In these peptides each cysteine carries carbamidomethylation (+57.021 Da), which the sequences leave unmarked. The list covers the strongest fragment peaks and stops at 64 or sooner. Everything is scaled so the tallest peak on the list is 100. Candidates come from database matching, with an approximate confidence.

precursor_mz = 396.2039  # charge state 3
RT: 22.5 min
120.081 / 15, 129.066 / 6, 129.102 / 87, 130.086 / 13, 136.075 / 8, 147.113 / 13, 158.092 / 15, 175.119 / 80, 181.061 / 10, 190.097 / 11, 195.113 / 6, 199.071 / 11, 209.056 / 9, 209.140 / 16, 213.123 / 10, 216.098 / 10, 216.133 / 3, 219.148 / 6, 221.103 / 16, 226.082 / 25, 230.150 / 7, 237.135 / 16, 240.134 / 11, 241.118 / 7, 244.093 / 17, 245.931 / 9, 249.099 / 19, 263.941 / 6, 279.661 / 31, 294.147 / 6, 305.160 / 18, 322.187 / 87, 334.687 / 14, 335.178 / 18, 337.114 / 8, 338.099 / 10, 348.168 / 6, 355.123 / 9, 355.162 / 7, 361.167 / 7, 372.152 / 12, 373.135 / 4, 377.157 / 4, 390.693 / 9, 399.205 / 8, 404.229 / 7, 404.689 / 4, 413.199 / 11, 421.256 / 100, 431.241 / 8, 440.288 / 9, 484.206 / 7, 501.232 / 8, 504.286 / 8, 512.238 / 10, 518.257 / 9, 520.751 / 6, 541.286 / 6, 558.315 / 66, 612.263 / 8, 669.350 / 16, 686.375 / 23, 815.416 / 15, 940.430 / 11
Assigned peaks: y1 at 175.119 | y2 at 322.187 | y3 at 421.256 | y4 at 558.315 | y4(2+) at 279.661 | y5 at 686.375 | y6 at 815.416 | b4 at 501.232 | y1-NH3 at 158.092 | y2-NH3 at 305.160 | y3-NH3 at 404.229 | y4-NH3 at 541.286 | y5-NH3 at 669.350 | y5-NH3(2+) at 335.178 | y6-H2O(2+) at 399.205 | y8-H2O(2+) at 520.751 | b2-H2O at 240.134 | b2-NH3 at 241.118 | b3-NH3 at 355.162 | b4-NH3 at 484.206 | b5-NH3 at 612.263 | a2 at 230.150 | int HV-CO at 209.140 | int EN-CO at 216.098 | int EN-H2O at 226.082 | int HV at 237.135 | int EN at 244.093 | int ENE-H2O at 355.123 | int NEQ at 372.152 | int ENE at 373.135 | immonium F at 120.081
Peptide call: KENEQHVFR, probability 99%
Modifications: none
Molecular formula: C51H79N17O16
Calculated monoisotopic mass: 1185.5891 Da
Mass error: +0.7 ppm
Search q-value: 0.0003
Measured neutral mass: 1185.590 Da

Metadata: Peptides were generated by digestion with trypsin. MS instrument: Q Exactive | fragmentation: HCD.